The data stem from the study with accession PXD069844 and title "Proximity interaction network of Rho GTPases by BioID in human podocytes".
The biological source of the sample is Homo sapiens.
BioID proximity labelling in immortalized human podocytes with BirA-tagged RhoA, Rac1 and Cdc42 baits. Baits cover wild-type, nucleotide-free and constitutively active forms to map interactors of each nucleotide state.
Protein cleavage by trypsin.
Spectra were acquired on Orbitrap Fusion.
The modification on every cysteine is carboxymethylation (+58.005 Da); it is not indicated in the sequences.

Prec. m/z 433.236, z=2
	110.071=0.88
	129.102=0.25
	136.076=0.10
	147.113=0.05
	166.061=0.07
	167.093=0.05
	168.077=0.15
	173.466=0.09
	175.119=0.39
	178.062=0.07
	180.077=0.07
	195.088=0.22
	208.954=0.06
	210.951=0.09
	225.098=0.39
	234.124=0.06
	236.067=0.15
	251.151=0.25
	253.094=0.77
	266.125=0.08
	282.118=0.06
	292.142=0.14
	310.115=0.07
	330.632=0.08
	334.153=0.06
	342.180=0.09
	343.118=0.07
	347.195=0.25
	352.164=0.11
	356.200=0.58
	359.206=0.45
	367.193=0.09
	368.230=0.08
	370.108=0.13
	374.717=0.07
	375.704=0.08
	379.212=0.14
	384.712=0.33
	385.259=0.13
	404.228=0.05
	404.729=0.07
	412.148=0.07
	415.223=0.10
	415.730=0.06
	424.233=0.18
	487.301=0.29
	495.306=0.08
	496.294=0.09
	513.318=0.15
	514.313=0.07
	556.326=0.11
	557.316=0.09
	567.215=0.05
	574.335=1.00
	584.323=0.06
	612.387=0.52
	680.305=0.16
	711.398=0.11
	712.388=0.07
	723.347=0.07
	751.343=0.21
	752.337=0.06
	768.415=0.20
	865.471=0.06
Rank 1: PGHSKPSR
Confidence: 99%
Next best: n/a
Chemical formula: C36H60N14O11
Theoretical neutral mass: 864.4566 Da
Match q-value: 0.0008
Taxon: Homo sapiens
Matched peaks:
175.119: y1 +R
359.206: y3 +PS
487.301: y4 +K
574.335: y5 +S
711.398: y6 +H
356.200: y6^2
768.415: y7 +G
384.712: y7^2
292.142: b3 +PGH
342.180: y3-NH3
556.326: y5-H2O
347.195: y6-H2O^2
375.704: y7-H2O^2
424.233: prec-H2O^2
865.471: prec
167.093: int. GH-CO
195.088: int. GH
225.098: int. HS
110.071: H immonium